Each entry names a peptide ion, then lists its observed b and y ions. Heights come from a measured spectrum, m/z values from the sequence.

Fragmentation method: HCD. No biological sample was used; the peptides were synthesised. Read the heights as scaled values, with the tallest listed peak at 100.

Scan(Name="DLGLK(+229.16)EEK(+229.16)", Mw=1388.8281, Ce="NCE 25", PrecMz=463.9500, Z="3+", mz=np.array([229.118, 286.140, 376.276, 378.744, 399.224, 443.266, 496.313, 505.318, 507.787, 552.855, 581.366, 634.361, 756.482]), ab=np.array([26.00, 13.00, 24.00, 3.00, 2.00, 3.00, 43.99, 11.00, 1.00, 9.00, 100.00, 20.00, 1.00]), annotation=["b2", "b3", "y1", "b5 2+", "b4", "b6 2+", "y4 2+", "y2", "b7 2+", "y5 2+", "y6 2+", "y3", "b5"])

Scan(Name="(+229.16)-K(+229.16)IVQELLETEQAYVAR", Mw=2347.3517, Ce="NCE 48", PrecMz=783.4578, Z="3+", mz=np.array([175.119, 246.156, 294.218, 345.224, 350.760, 400.294, 464.323, 508.288, 528.845, 579.325, 585.387, 587.428, 641.929, 700.512, 706.450, 707.383, 756.974, 799.581, 836.426, 927.639, 937.474, 1056.682, 1066.516, 1169.766, 1179.600, 1292.684]), ab=np.array([79.00, 18.99, 100.00, 12.00, 91.02, 83.98, 77.00, 10.00, 91.99, 10.00, 32.01, 31.01, 9.00, 12.00, 7.00, 12.00, 1.00, 9.00, 6.00, 6.00, 10.00, 7.00, 6.00, 2.00, 4.00, 2.00]), annotation=["y1", "y2", "b1 2+", "y3", "b2 2+", "b3 2+", "b4 2+", "y4", "b5 2+", "y5", "b6 2+", "b1", "b7 2+", "b2", "b8 2+", "y6", "b9 2+", "b3", "y7", "b4", "y8", "b5", "y9", "b6", "y10", "y11"])

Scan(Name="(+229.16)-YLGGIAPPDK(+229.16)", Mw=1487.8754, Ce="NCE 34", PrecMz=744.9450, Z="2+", mz=np.array([376.276, 393.234, 491.303, 506.318, 563.339, 588.355, 620.361, 685.408, 733.445, 756.445, 804.482, 869.529, 901.534, 926.551, 983.572, 1096.656, 1113.614]), ab=np.array([71.00, 40.99, 4.00, 25.00, 10.00, 13.00, 24.00, 100.00, 42.99, 29.00, 54.00, 2.00, 1.00, 4.00, 11.00, 6.00, 10.00]), annotation=["y1", "b1", "y2", "b2", "b3", "y3", "b4", "y4", "b5", "y5", "b6", "y6", "b7", "y7", "y8", "y9", "b9"])

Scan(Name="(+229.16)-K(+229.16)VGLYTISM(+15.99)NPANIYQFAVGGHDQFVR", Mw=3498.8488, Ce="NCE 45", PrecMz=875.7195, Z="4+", mz=np.array([175.119, 274.187, 294.218, 343.752, 372.263, 401.204, 421.256, 428.805, 458.225, 507.759, 510.336, 549.314, 560.860, 587.428, 617.402, 660.918, 664.341, 686.497, 734.436, 743.518, 791.457, 801.400, 856.602, 858.422, 915.443, 932.524, 1014.512, 1019.665, 1085.549, 1120.713, 1232.617, 1320.829, 1360.676, 1523.739]), ab=np.array([37.01, 4.00, 4.00, 4.00, 12.00, 2.00, 6.00, 30.00, 3.00, 2.00, 52.00, 47.00, 100.00, 18.01, 47.00, 58.01, 14.00, 7.00, 17.00, 8.00, 33.01, 5.00, 14.00, 6.00, 28.00, 2.00, 15.00, 16.00, 16.00, 18.99, 17.00, 5.00, 6.00, 5.00]), annotation=["y1", "y2", "b1 2+", "b2 2+", "b3 2+", "y6 2+", "y3", "b4 2+", "y8 2+", "y9 2+", "b5 2+", "y4", "b6 2+", "b1", "b7 2+", "b8 2+", "y5", "b2", "b9 2+", "b3", "b10 2+", "y6", "b4", "y7", "y8", "b13 2+", "y9", "b5", "y10", "b6", "y11", "b8", "y12", "y13"])

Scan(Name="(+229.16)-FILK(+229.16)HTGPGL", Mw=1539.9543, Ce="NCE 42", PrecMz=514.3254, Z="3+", mz=np.array([132.102, 189.123, 286.176, 343.198, 377.239, 444.245, 480.836, 490.323, 549.365, 581.304, 599.889, 603.407, 628.400, 960.665]), ab=np.array([2.00, 3.00, 30.00, 7.00, 18.01, 1.00, 100.00, 23.00, 23.00, 1.00, 5.00, 12.00, 8.00, 1.00]), annotation=["y1", "y2", "y3", "y4", "b1", "y5", "b4 2+", "b2", "b5 2+", "y6", "b6 2+", "b3", "b7 2+", "b4"])

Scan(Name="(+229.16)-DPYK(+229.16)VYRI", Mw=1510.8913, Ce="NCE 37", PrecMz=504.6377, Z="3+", mz=np.array([288.203, 345.197, 442.250, 451.266, 454.300, 481.789, 531.323, 535.832, 550.335, 584.358, 605.313, 612.855]), ab=np.array([2.00, 100.00, 6.00, 3.00, 2.00, 52.98, 37.99, 2.00, 2.00, 99.02, 2.00, 17.00]), annotation=["y2", "b1", "b2", "y3", "y5 2+", "b4 2+", "b5 2+", "y6 2+", "y4", "y7 2+", "b3", "b6 2+"])

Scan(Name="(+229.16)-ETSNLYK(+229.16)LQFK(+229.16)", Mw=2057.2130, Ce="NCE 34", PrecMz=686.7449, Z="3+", mz=np.array([359.213, 376.276, 460.260, 523.344, 547.292, 561.376, 642.908, 647.874, 651.403, 661.335, 699.450, 704.416, 756.471, 764.487, 768.445, 774.419, 799.987, 841.980, 850.511, 937.483, 1121.745, 1284.808]), ab=np.array([48.14, 44.43, 14.82, 51.86, 11.11, 33.33, 25.93, 100.00, 55.57, 29.64, 18.52, 51.86, 11.11, 48.14, 48.14, 25.93, 14.82, 25.93, 44.43, 14.82, 3.70, 3.70]), annotation=["b1", "y1", "b2", "y2", "b3", "y5 2+", "y6 2+", "b7 2+", "y3", "b4", "y7 2+", "b8 2+", "y8 2+", "y4", "b9 2+", "b5", "y9 2+", "b10 2+", "y10 2+", "b6", "y5", "y6"])

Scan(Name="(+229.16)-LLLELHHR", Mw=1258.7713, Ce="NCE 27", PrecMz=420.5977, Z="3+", mz=np.array([156.593, 175.119, 225.122, 281.664, 312.178, 343.254, 346.185, 402.727, 449.237, 456.338, 459.269, 474.808, 543.337, 562.321, 569.422, 691.363, 698.465, 804.448, 811.549, 917.532, 948.608]), ab=np.array([3.00, 48.00, 77.00, 68.99, 77.98, 21.00, 9.00, 5.00, 93.99, 75.00, 3.00, 13.00, 8.00, 36.01, 54.00, 18.99, 100.00, 3.00, 32.01, 1.00, 7.00]), annotation=["y2 2+", "y1", "y3 2+", "y4 2+", "y2", "b1", "y5 2+", "y6 2+", "y3", "b2", "y7 2+", "b6 2+", "b7 2+", "y4", "b3", "y5", "b4", "y6", "b5", "y7", "b6"])

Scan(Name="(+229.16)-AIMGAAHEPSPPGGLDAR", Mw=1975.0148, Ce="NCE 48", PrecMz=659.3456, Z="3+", mz=np.array([175.119, 246.156, 301.207, 343.185, 361.183, 391.711, 414.291, 441.247, 505.768, 531.289, 545.332, 554.295, 588.310, 602.353, 673.390, 685.363, 723.374, 744.428, 782.416, 869.448, 881.486, 966.500]), ab=np.array([22.00, 93.99, 42.99, 7.00, 3.00, 5.00, 38.99, 3.00, 2.00, 4.00, 25.00, 1.00, 14.00, 74.02, 100.00, 24.00, 2.00, 56.01, 10.00, 4.00, 1.00, 15.00]), annotation=["y1", "y2", "b1", "y7 2+", "y3", "y8 2+", "b2", "b7 2+", "b8 2+", "y5", "b3", "b9 2+", "y6", "b4", "b5", "y7", "b13 2+", "b6", "y8", "y9", "b7", "y10"])

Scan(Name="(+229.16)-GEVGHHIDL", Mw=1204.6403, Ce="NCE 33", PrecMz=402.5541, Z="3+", mz=np.array([132.102, 247.129, 287.192, 355.195, 416.234, 423.725, 480.267, 497.272, 515.303, 537.780, 572.324, 634.331, 691.352, 709.383, 846.442]), ab=np.array([34.01, 24.00, 16.00, 13.00, 100.00, 58.01, 7.00, 6.00, 13.00, 40.99, 33.01, 2.00, 7.00, 97.02, 1.00]), annotation=["y1", "y2", "b1", "b5 2+", "b2", "b6 2+", "b7 2+", "y4", "b3", "b8 2+", "b4", "y5", "y6", "b5", "b6"])

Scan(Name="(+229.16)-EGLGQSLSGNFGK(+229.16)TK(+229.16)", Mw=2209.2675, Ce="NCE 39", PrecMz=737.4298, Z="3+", mz=np.array([359.213, 376.276, 416.234, 417.794, 446.305, 477.323, 519.839, 529.318, 576.861, 586.340, 605.371, 648.887, 705.429, 714.398, 748.945, 801.430, 812.975, 834.581, 841.486, 867.483, 891.603, 898.028, 914.514, 918.007, 926.538, 1001.547, 1038.671, 1058.568, 1152.714, 1172.611, 1209.736, 1296.768, 1319.679, 1409.852]), ab=np.array([100.00, 72.02, 85.01, 12.00, 34.01, 62.01, 31.01, 71.00, 15.00, 45.00, 25.00, 32.01, 20.00, 58.98, 20.00, 48.00, 7.00, 6.00, 24.00, 13.00, 29.00, 4.00, 18.01, 10.00, 20.00, 11.00, 13.00, 6.00, 6.00, 12.00, 11.00, 10.00, 3.00, 2.00]), annotation=["b1", "y1", "b2", "y3 2+", "y4 2+", "y2", "y5 2+", "b3", "y6 2+", "b4", "y7 2+", "y8 2+", "y9 2+", "b5", "y10 2+", "b6", "y11 2+", "y3", "y12 2+", "b13 2+", "y4", "y13 2+", "b7", "b14 2+", "y14 2+", "b8", "y5", "b9", "y6", "b10", "y7", "y8", "b11", "y9"])

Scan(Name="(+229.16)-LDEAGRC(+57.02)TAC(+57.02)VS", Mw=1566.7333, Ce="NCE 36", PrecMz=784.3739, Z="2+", mz=np.array([106.050, 343.254, 436.245, 458.281, 516.261, 566.785, 587.324, 602.303, 658.361, 682.318, 715.382, 731.853, 910.387, 981.424, 1110.467, 1225.494]), ab=np.array([4.00, 27.00, 24.00, 98.00, 9.00, 10.00, 34.01, 23.00, 21.00, 100.00, 15.00, 37.99, 9.00, 20.00, 42.99, 18.01]), annotation=["y1", "b1", "b6 2+", "b2", "b7 2+", "b8 2+", "b3", "b9 2+", "b4", "b10 2+", "b5", "b11 2+", "y8", "y9", "y10", "y11"])

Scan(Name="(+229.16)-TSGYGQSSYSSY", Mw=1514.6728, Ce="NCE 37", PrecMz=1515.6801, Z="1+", mz=np.array([182.081, 269.113, 331.218, 418.250, 475.271, 638.335, 695.356, 823.415, 910.447, 997.479, 1160.542, 1247.574]), ab=np.array([4.00, 6.00, 60.99, 50.98, 87.99, 79.98, 77.00, 100.00, 54.00, 43.99, 18.99, 8.00]), annotation=["y1", "y2", "b1", "b2", "b3", "b4", "b5", "b6", "b7", "b8", "b9", "b10"])